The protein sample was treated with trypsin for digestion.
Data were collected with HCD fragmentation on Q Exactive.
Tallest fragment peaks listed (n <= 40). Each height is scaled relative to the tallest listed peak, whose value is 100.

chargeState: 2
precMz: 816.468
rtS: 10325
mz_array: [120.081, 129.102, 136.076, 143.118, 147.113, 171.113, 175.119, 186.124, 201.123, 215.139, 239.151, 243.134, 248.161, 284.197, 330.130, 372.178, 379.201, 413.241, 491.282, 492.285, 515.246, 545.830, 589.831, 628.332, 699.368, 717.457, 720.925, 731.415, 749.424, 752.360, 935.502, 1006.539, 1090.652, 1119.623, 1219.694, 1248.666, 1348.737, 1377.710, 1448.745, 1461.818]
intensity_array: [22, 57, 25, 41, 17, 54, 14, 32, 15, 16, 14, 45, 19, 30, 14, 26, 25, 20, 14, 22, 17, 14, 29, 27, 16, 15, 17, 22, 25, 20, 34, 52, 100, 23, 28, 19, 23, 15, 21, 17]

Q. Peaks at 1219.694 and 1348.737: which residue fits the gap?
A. Between the peaks lies a gap of 129.043, matching glutamate (E), for which the residue mass is 129.043.

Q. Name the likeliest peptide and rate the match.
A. AVLEEPYILLTDKK (prob. 0.99)

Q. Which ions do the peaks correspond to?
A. {"1090.652": "y9+", "129.102": "y1-H2O+", "171.113": "b2+", "143.118": "a2+", "284.197": "b3+", "1219.694": "y10+", "372.178": "internal LEE", "136.076": "immonium Y", "1348.737": "y11+", "731.415": "y12++", "413.241": "b4+", "1461.818": "y12+", "147.113": "y1+", "717.457": "y6+", "491.282": "y4+", "545.830": "y9++"}

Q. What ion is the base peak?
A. The peak at m/z 1090.652 is the ion y9+, which here means the last 9 residues (PYILLTDKK), charge 1+.

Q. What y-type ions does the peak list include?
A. y1, y4, y6, y9, y10, y11 and y12.

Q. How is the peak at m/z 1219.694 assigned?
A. Peak at m/z 1219.694, assigned y10+: the last 10 residues (EPYILLTDKK), charge 1+.